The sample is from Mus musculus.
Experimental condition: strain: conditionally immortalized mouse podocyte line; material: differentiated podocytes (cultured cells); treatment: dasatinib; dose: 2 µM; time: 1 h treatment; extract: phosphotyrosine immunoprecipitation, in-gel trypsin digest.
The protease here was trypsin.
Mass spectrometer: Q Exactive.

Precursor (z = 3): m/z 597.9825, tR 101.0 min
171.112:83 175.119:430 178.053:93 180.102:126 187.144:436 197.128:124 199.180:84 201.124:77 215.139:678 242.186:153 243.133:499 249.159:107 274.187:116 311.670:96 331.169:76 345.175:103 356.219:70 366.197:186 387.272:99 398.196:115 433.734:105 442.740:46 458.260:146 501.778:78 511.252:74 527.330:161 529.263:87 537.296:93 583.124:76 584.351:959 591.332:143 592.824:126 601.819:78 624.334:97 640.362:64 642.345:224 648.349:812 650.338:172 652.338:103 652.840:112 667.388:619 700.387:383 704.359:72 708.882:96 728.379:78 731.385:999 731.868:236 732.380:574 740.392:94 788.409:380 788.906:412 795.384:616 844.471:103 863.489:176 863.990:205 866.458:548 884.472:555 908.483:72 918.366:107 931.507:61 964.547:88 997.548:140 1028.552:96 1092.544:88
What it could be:
1. LEIKTDPSIM(+15.99)GGM(+15.99)IVR - 0.99
Formula: C76H134N20O25S2
Monoisotopic mass: 1790.9270 Da
Intensity explained: 58%
Observed mass: 1790.926 Da
Assigned peaks: 731.39 = y7-CH4SO; 584.35 = y6-CH4SO; 648.35 = y6; 215.14 = a2; 795.38 = y7; 884.47 = b8; 866.46 = b8-H2O; 243.13 = b2; 175.12 = y1; 700.39 = b6; 366.20 = y7-CH4SO^2; 527.33 = y5-CH4SO; 458.26 = internal-IKTD; 591.33 = y5; 997.55 = b9; 274.19 = y2; 398.20 = y7^2; 433.73 = b8-H2O^2; 345.18 = internal-KTD; 844.47 = y8-CH4SO; 387.27 = y3; 1028.55 = y10-CH4SO; 1092.54 = y10; 356.22 = b3; 931.51 = y9-CH4SO; 442.74 = b8^2